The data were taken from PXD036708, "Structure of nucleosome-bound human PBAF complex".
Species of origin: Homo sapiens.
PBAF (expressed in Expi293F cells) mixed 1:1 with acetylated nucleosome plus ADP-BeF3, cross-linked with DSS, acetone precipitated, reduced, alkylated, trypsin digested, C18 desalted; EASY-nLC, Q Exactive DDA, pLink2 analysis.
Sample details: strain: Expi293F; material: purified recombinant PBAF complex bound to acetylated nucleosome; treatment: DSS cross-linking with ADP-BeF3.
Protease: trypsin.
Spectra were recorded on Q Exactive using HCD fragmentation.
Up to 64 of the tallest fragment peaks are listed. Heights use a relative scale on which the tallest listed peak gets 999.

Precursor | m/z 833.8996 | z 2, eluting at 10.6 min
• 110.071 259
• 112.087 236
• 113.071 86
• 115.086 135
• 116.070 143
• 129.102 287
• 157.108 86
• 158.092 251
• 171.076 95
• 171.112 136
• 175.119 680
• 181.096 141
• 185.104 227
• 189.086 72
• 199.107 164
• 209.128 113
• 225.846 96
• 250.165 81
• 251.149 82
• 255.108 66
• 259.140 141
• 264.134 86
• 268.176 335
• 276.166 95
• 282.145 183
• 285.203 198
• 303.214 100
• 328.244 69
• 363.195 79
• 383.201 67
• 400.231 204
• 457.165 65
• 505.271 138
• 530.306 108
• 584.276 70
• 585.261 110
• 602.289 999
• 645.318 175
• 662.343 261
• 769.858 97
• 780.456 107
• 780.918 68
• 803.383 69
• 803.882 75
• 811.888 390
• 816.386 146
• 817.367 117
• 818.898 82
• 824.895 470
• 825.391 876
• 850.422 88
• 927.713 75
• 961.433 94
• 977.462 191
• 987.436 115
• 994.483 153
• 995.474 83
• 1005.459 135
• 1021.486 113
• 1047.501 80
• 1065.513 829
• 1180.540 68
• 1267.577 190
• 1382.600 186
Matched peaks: 602.289: b5+; 825.391: parent-NH3++; 1065.513: y11+; 175.119: y1+; 824.895: parent-H2O++; 268.176: b2-NH3+; 662.343: y6+; 158.092: y1-NH3+; 112.087: R-NH3 immonium; 400.231: b3+; 285.203: b2+; 977.462: y10-NH3+; 1267.577: y13+; 1382.600: y14+; 645.318: y6-NH3+; 199.107: int(TP); 994.483: y10+; 259.140: y2-NH3+; 181.096: int(TP-H2O); 171.112: int(TP-CO); 1005.459: b10+; 817.367: b8+; 987.436: b10-H2O+; 585.261: b5-NH3+; 769.858: y15++; 171.076: int(ST-H2O); 276.166: y2+; 850.422: y8+; 157.108: y1-H2O+; 1047.501: y11-H2O+; 363.195: y3+; 189.086: int(ST); 584.276: b5-H2O+; 1180.540: y12+; 383.201: b3-NH3+
Suggested sequence: KRDSDAGSSTPTTSTR, probability 99%
Mods: none; Elemental formula: C64H111N23O29; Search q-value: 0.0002; From protein: SWI/SNF-related matrix-associated actin-dependent regulator of chromatin subfamily A member 4 (SMARCA4, P51532); Neutral mass: 1665.785 Da; Residues the ladder does not order: G7-S8, S9-T10, P11-T13